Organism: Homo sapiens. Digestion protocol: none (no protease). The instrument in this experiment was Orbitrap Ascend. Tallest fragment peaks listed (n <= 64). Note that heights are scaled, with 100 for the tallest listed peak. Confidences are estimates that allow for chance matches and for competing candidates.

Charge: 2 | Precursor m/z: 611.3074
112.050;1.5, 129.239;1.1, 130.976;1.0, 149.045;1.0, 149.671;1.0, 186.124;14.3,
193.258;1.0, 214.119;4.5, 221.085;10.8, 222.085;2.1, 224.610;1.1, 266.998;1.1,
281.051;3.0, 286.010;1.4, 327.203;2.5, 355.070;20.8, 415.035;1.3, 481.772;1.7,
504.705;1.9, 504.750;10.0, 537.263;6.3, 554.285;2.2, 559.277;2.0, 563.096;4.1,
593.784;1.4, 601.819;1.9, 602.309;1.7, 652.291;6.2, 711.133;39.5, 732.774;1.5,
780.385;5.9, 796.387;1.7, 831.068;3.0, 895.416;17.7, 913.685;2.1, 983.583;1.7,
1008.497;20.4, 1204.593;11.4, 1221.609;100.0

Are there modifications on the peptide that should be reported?
Negative.

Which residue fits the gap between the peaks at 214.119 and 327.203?
The spacing of 113.084 matches leucine or isoleucine (L/I), whose residue mass is 113.084.

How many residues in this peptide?
11 residues.

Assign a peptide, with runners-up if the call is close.
1. NVIDKDTSSSR - 0.99

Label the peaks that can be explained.
1221.609 precursor
1008.497 y9
895.416 y8
186.124 a2
504.750 y9^2
537.263 y5
652.291 y6
780.385 y7
214.119 b2
327.203 b3
554.285 y10^2

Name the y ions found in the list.
y5, y6, y7, y8, y9 and y10.

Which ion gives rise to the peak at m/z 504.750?
m/z 504.750 is y9^2: the last 9 residues (IDKDTSSSR), charge 2+.

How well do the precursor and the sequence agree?
The expected m/z is 611.3071, making the error +0.5 ppm.